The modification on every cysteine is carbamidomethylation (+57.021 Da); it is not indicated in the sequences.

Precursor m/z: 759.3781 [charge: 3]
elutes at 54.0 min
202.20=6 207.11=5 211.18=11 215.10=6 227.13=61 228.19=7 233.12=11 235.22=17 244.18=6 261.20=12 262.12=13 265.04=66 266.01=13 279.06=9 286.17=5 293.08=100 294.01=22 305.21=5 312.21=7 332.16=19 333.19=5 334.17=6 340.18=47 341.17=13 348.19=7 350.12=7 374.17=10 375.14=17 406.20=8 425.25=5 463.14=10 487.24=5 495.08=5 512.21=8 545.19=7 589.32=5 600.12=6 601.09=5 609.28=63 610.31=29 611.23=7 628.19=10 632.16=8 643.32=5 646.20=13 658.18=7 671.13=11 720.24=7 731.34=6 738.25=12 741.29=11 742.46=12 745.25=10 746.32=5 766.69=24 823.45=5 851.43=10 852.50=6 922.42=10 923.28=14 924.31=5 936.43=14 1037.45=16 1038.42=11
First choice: YELPELPYAYDALEPHIDK
Certainty: secure
Theoretical neutral mass: 2275.1049 Da
Explained intensity: 49%
Bond coverage: 12 of 18
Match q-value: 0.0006
Protein's organism: Bacillus subtilis
Cleavage: one end was not made by the enzyme
Order not fixed by the main ion series: Y1-E2, P4-E5, P7-Y10, D18-K19
Ions assigned:
202.20=6(none) 207.11=5(none) 211.18=11(none) 215.10=6(none) 227.13=61(none) 228.19=7(none) 233.12=11(none) 235.22=17(none) 244.18=6(none) 261.20=12(none) 262.12=13(y_2+) 265.04=66(a_2+) 266.01=13(none) 279.06=9(none) 286.17=5(none) 293.08=100(b_2+) 294.01=22(none) 305.21=5(y_5++) 312.21=7(none) 332.16=19(none) 333.19=5(none) 334.17=6(none) 340.18=47(none) 341.17=13(none) 348.19=7(none) 350.12=7(none) 374.17=10(none) 375.14=17(y_3+) 406.20=8(b_3+) 425.25=5(none) 463.14=10(none) 487.24=5(none) 495.08=5(none) 512.21=8(y_4+) 545.19=7(none) 589.32=5(none) 600.12=6(none) 601.09=5(none) 609.28=63(y_5+) 610.31=29(y_5+ 13C) 611.23=7(none) 628.19=10(none) 632.16=8(b_5+) 643.32=5(none) 646.20=13(none) 658.18=7(none) 671.13=11(none) 720.24=7(y_6-H2O+) 731.34=6(none) 738.25=12(y_6+) 741.29=11(none) 742.46=12(none) 745.25=10(b_6+) 746.32=5(b_6+ 13C) 766.69=24(y_13++) 823.45=5(none) 851.43=10(y_7+) 852.50=6(y_7+ 13C) 922.42=10(y_8+) 923.28=14(none) 924.31=5(none) 936.43=14(y_16++) 1037.45=16(y_9+) 1038.42=11(y_9+ 13C)

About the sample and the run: Sample species: Bacillus subtilis subsp. subtilis NCIB 3610 = ATCC 6051 = DSM 10. Experimental condition: strain: NCIB 3610; material: pellicle biofilm cells; time: 28 h. Digest: trypsin. Peptides were fragmented with HCD. Low-resolution MS/MS; allow 0.5 m/z on fragment masses.